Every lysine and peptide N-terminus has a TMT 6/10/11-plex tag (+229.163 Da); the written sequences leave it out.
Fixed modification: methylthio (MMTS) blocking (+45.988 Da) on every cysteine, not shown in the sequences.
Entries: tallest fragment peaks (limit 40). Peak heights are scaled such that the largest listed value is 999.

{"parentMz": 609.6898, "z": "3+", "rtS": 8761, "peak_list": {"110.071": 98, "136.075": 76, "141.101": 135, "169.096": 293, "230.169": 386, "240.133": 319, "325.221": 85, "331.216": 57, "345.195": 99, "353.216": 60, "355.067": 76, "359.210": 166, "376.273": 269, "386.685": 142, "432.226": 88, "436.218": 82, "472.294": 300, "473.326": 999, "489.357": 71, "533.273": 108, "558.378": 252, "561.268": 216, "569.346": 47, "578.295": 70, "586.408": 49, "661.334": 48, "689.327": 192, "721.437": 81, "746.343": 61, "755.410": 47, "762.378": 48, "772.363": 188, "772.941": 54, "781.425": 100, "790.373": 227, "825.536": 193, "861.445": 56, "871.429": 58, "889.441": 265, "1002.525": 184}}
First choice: DSEQTVIPAAIPK - very strong, 99%
PTMs: only the fixed ones; Monoisotopic mass: 1826.0555 Da; Intensity explained: 71%; Bond coverage: 10 of 12; Measured neutral mass: 1826.048 Da
Fragment matches: internal-PA-CO 141.10, internal-PA 169.10, intact tag 230.17, internal-PAA 240.13, b(1) 345.20, internal-IPAA 353.22, y(1) 376.27, b(2) 432.23, y(2) 473.33, a(3) 533.27, b(3) 561.27, y(3) 586.41, a(4) 661.33, b(4) 689.33, a(5) 762.38, b(5)-H2O 772.36, b(5) 790.37, y(6) 825.54, a(6) 861.45, b(6)-H2O 871.43, b(6) 889.44, b(7) 1002.53

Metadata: Species in the dataset: Mus musculus and Rattus norvegicus. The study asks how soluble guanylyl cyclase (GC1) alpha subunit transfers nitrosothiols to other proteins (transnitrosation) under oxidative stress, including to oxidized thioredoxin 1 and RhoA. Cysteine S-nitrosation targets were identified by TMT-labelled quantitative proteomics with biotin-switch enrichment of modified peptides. The proteins had been digested by trypsin. Note that the instrument was Q Exactive HF.